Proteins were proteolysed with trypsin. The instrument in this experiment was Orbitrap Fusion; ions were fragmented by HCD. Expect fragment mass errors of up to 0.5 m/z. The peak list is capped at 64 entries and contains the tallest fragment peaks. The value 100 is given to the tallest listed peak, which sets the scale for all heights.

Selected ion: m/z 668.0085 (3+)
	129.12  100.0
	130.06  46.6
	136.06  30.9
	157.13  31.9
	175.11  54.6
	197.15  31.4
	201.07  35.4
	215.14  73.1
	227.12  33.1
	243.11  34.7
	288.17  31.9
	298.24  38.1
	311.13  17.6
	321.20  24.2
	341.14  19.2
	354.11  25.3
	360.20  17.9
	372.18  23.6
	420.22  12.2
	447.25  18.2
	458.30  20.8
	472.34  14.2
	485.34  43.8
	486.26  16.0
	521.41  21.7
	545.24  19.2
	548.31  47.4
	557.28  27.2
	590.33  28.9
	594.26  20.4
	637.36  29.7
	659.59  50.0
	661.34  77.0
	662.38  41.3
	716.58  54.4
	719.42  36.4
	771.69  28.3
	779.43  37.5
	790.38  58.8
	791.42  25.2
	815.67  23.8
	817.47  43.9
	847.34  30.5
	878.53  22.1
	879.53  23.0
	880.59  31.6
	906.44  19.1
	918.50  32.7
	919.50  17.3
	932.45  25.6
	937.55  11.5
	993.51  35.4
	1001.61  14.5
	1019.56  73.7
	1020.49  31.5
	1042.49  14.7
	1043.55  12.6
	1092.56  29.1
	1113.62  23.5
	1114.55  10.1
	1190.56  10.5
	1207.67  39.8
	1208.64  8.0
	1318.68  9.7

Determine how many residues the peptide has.
The peptide has 18 residues.

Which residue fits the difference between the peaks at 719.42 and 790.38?
The spacing comes out at 70.96. That corresponds to alanine (A), residue mass 71.04.

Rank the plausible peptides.
- KELEAQLDDAVAEASKER, high, 90%
- ELEAQLDDAVAEASKERK, very low, 10%

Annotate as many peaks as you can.
| m/z | ion |
|---|---|
| 157.13 | y1-H2O+ |
| 175.11 | y1+ |
| 321.20 | y9+++ |
| 354.11 | b3-NH3+ |
| 360.20 | y6++ |
| 557.28 | b10++ |
| 590.33 | y5+ |
| 716.58 | y13++ |
| 719.42 | y6+ |
| 790.38 | y7+ |
| 791.42 | y7+ M+1 |
| 937.55 | y17++ |
| 1042.49 | b9+ |
| 1113.62 | b10+ |
| 1114.55 | b10+ M+1 |
| 1190.56 | y11+ |

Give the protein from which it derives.
Serine/threonine-protein kinase MRCK beta (CDC42BPB, Q9Y5S2), residues 627 to 644.